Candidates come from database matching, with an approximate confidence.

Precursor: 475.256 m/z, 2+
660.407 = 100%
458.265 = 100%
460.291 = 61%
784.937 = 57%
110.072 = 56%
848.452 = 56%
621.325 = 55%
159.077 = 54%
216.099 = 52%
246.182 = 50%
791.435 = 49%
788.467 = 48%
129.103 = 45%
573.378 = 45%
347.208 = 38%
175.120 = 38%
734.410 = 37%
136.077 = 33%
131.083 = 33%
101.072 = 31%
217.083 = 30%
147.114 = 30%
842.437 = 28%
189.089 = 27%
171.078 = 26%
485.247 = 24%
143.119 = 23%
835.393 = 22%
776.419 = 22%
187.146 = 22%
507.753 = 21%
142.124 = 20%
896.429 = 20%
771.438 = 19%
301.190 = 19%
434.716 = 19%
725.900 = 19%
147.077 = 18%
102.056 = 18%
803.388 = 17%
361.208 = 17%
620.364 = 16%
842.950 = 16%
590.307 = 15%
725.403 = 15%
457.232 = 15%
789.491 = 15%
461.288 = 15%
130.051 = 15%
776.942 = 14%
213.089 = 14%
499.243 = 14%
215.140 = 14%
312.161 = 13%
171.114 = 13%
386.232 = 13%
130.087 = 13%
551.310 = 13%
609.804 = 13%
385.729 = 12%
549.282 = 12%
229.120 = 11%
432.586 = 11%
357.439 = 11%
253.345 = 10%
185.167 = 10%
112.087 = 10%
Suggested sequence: TGGLYPDVK - 99%
Mods: none; Elemental formula: C43H68N10O14; Intensity explained: 35%; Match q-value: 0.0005; Order taken from the database: none
Fragment annotation:
y1-H2O: 129.103
y1-NH3: 130.087
a2: 131.083
Y immonium: 136.077
y1: 147.114
b2: 159.077
b3: 216.099
y2: 246.182
y3: 361.208
y4: 458.265
y5: 621.325
y6: 734.410
y7: 791.435
b8: 803.388
y8: 848.452

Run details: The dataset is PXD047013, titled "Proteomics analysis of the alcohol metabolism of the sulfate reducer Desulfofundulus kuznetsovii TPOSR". The sample was obtained from Desulfofundulus sp. TPOSR. Sample details: strain: TPOSR (DSM 110707); genome: GCF_011393055.1; material: cells; treatment: methanol (20 mM) as electron donor; time: mid-exponential phase. Protease used: trypsin. The instrument in this experiment was Orbitrap Exploris 480; ions were fragmented by HCD.